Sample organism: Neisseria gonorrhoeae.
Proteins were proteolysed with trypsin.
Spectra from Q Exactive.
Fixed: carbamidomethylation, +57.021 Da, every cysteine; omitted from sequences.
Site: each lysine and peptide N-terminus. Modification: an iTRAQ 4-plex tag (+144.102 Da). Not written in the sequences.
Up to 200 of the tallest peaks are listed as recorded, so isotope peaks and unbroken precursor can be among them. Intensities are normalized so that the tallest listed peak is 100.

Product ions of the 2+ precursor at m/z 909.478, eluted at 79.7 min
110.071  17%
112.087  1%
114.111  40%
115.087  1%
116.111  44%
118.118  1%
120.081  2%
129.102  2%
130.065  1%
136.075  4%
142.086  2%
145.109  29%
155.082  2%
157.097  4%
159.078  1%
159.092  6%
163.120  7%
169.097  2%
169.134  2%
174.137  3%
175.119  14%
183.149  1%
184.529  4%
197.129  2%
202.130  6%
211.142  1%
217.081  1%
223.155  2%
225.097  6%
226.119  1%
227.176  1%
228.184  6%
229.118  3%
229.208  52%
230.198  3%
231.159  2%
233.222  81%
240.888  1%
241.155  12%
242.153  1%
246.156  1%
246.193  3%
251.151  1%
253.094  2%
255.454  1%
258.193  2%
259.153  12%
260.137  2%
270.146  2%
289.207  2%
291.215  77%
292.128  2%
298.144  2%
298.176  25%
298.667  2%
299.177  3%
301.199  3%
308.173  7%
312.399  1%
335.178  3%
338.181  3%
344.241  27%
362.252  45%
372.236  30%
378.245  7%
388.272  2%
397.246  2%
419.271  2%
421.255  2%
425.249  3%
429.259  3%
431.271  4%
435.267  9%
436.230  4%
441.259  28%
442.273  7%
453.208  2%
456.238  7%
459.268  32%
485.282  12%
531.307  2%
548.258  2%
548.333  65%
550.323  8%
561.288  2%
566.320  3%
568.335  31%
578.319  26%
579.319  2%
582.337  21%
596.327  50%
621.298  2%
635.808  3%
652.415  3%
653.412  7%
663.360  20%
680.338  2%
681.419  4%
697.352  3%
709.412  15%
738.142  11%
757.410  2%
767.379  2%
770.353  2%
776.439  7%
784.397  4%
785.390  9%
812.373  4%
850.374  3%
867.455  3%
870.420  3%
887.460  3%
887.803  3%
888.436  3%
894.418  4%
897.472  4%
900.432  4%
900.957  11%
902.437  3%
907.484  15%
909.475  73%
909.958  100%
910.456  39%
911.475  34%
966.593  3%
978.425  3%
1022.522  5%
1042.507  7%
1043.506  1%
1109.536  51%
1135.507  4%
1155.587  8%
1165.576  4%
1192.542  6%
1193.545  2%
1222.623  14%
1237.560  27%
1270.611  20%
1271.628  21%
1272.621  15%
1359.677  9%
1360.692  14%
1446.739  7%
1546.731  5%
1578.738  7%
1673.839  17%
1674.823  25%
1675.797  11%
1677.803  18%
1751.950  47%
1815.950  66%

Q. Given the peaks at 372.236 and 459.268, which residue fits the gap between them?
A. The residue matching the gap of 87.032 is serine (S), residue mass 87.032.

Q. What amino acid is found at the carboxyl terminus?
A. K, that is, lysine.

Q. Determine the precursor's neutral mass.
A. Multiplying (m/z − 1.00728) by 2 gives a neutral mass of 1816.941 Da.

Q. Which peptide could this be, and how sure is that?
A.
1. GGLSHISDMIDWAK | 99%

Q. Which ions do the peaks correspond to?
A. 110.071 imm H; 114.111 tag reporter; 116.111 tag reporter; 145.109 tag ion; 159.092 imm W; 174.137 a1; 202.130 b1; 223.155 int(HI-CO); 225.097 int(SH); 229.118 int(ID); 231.159 a2; 251.151 int(HI); 259.153 b2; 291.215 y1; 338.181 int(LSH); 344.241 a3; 362.252 y2; 372.236 b3; 431.271 a4; 441.259 b4-H2O; 453.208 int(HISD); 456.238 b8²⁺; 459.268 b4; 531.307 y3-NH3; 548.333 y3; 568.335 a5; 578.319 b5-H2O; 579.319 b5-H2O+i; 596.327 b5; 635.808 b11²⁺; 663.360 y4; 680.338 y10²⁺; 681.419 a6; 709.412 b6; 776.439 y5; 900.957 precursor-NH3²⁺; 907.484 y6; 909.475 precursor²⁺; 911.475 b8; 1022.522 y7; 1042.507 b9; 1043.506 b9+i; 1109.536 y8; 1155.587 b10; 1222.623 y9; 1270.611 b11; 1359.677 y10; 1446.739 y11